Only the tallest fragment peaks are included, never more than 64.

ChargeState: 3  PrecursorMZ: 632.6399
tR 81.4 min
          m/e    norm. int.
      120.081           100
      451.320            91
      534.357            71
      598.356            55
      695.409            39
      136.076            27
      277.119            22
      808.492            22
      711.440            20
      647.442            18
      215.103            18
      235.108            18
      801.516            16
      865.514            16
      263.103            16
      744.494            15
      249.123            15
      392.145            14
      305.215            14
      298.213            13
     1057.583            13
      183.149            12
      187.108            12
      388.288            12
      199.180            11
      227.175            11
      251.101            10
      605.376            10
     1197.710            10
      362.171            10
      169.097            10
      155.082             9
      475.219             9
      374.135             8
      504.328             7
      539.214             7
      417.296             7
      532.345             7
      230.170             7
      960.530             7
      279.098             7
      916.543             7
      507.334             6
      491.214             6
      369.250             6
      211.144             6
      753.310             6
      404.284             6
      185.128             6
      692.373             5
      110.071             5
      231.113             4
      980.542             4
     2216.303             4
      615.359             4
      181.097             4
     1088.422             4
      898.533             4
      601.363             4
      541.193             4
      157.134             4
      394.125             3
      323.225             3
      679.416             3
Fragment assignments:
* 451.32 = y1 +K[+304.2071]
* 598.36 = y2 +M[+15.9949]
* 711.44 = y3 +L
* 808.49 = y4 +P
* 865.51 = y5 +G
* 980.54 = y6 +D
* 215.10 = b2 +VD
* 362.17 = b3 +F
* 491.21 = b4 +E
* 753.31 = b6 +FD
* 1088.42 = b9 +YDG
* 534.36 = y2-CH4SO
* 647.44 = y3-CH4SO
* 744.49 = y4-CH4SO
* 801.52 = y5-CH4SO
* 916.54 = y6-CH4SO
* 187.11 = a2
* 155.08 = GP internal
* 183.15 = PL-CO internal
* 211.14 = PL internal
* 235.11 = DF-CO internal
* 249.12 = FE-CO internal
* 251.10 = DY-CO internal
* 263.10 = DF internal
* 277.12 = FE internal
* 279.10 = DY internal
* 374.14 = DFE-H2O internal
* 392.15 = DFE internal
* 394.13 = DYD internal
* 539.21 = DFEF internal
* 541.19 = FDYD internal
* 120.08 = F immonium
* 136.08 = Y immonium
* 305.22 = cleaved tag
Assignment: VDFEFDYDGPLM[+15.9949]K[+304.2071] (very strong, 99%)
Mods: oxidation on M12 and a TMTpro tag on K13; Error: -0.3 ppm; Intensity explained: 74%; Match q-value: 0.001; Taxon: Rattus norvegicus; Precursor neutral mass: 1894.898 Da

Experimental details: The material is from Rattus norvegicus. Digestion was done with trypsin. Spectra were acquired on Q Exactive HF.